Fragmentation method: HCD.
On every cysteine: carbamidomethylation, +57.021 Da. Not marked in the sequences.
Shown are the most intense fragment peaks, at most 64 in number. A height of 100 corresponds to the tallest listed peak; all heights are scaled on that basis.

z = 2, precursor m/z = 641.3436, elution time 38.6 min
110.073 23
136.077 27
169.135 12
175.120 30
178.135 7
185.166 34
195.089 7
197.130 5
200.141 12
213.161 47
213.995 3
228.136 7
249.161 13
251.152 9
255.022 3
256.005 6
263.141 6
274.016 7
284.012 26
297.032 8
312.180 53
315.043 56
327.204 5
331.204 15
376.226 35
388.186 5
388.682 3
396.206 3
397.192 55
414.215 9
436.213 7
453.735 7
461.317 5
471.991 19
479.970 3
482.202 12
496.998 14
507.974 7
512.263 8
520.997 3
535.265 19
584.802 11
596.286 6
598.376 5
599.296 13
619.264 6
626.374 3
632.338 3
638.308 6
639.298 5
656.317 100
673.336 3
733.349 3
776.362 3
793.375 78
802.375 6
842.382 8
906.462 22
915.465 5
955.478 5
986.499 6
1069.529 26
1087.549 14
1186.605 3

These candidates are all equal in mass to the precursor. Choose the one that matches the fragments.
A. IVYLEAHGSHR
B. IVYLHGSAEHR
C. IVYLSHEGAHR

B fits best. How many b and y ions match? 11 for A, 15 for B and 11 for C.

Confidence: secure, 99%
What each peak is: 110.07 -> Imm-H, 136.08 -> Imm-Y, 175.12 -> y1, 185.17 -> a2, 195.09 -> internal HG, 213.16 -> b2, 251.15 -> internal LH, 263.14 -> internal VY, 312.18 -> y2, 376.23 -> b3, 388.19 -> y7-H2O++, 388.68 -> y7-NH3++, 397.19 -> y7++, 414.22 -> internal YLH, 453.74 -> y8++, 512.26 -> y4, 535.27 -> y9++, 584.80 -> y10++, 598.38 -> a5, 599.30 -> y5, 626.37 -> b5, 632.34 -> precursor-H2O++, 638.31 -> y6-H2O, 656.32 -> y6, 793.38 -> y7, 906.46 -> y8, 1069.53 -> y9